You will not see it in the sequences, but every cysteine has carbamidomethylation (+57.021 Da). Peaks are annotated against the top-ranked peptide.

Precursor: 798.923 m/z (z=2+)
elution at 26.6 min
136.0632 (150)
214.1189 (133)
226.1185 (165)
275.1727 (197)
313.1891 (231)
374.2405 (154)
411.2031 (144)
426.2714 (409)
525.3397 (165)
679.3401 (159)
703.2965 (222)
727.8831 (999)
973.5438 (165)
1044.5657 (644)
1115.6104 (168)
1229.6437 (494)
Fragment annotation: 214.1189 [AAA internal]; 226.1185 [PQ internal]; 313.1891 [AAAV internal]; 727.8831 [y15(2+)]; 973.5438 [y10]; 1044.5657 [y11]; 1115.6104 [y12]; 1229.6437 [y13]
Interpretation: AAPQNAAAAAAVADKEK (90%)
PTMs: none
Calculated mass: 1595.8267 Da
Explained intensity: 65%
From protein: Cytochrome c family protein (BruAb2_0829, Q577G2)
Measured neutral mass: 1595.831 Da
Order not shown by the fragments: P3-Q4, A8-K17

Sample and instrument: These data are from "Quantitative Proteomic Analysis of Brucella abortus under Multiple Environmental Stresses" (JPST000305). The biological material was derived from Brucella abortus. Sample details: strain: 104-M; material: cells. Protease used: trypsin. The instrument in this experiment was Q Exactive.